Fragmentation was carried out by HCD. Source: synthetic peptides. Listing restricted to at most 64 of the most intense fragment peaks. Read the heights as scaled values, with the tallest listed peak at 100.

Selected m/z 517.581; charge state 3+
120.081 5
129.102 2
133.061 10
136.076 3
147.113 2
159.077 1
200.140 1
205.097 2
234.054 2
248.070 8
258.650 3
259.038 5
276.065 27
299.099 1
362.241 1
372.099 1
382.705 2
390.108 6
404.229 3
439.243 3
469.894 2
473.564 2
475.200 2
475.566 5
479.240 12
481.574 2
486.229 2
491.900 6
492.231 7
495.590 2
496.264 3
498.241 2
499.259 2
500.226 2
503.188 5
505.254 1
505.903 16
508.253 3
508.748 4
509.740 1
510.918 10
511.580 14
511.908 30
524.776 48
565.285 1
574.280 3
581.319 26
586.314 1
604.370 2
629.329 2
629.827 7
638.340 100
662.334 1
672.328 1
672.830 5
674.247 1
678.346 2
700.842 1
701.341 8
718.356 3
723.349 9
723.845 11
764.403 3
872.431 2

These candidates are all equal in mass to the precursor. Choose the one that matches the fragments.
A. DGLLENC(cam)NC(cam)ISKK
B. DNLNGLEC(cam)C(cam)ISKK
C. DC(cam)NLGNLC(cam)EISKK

Answer: C (DC(cam)NLGNLC(cam)EISKK). Series b and y, matched ions: 3 for A, 3 for B and 15 for C.

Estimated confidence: 0.99
Identified fragments: 147.11 is y1, 362.24 is y3, 604.37 is y5, 764.40 is y6, 382.71 is y6^2, 439.24 is y7^2, 496.26 is y8^2, 524.78 is y9^2, 581.32 is y10^2, 638.34 is y11^2, 718.36 is y12^2, 479.24 is y12^3, 276.07 is b2, 390.11 is b3, 503.19 is b4, 674.25 is b6, 129.10 is y1-H2O, 629.33 is y11-H2O^2, 629.83 is y11-NH3^2, 372.10 is b3-H2O, 248.07 is a2, 475.20 is a4, 511.58 is precursor-H2O^3, 511.91 is precursor-NH3^3